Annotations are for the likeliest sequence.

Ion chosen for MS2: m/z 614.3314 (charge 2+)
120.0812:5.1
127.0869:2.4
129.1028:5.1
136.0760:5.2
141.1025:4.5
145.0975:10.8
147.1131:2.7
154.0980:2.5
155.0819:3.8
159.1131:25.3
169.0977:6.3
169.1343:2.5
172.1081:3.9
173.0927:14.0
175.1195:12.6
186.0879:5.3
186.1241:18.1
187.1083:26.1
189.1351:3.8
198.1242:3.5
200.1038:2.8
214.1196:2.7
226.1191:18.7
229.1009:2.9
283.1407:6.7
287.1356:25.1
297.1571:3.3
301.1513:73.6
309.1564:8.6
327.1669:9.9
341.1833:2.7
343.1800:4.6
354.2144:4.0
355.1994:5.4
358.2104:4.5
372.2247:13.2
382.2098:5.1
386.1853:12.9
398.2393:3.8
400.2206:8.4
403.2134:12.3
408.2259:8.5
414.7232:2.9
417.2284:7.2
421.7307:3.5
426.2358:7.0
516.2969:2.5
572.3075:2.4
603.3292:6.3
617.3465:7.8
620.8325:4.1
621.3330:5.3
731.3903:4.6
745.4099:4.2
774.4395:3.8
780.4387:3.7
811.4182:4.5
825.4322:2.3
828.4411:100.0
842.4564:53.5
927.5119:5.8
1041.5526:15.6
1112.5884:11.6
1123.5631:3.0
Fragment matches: none
Best hit: no peptide assigned
Observed mass: 1226.648 Da

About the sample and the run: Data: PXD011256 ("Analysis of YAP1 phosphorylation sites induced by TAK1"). Source organism: Homo sapiens. The sample: strain: HEK293T; material: cells; genotype: Flag-YAP with HA-TAK1 kinase-dead overexpression; extract: anti-Flag immunoprecipitate (YAP). The proteins underwent trypsin digestion. Run on LTQ Orbitrap Elite, fragmented with HCD.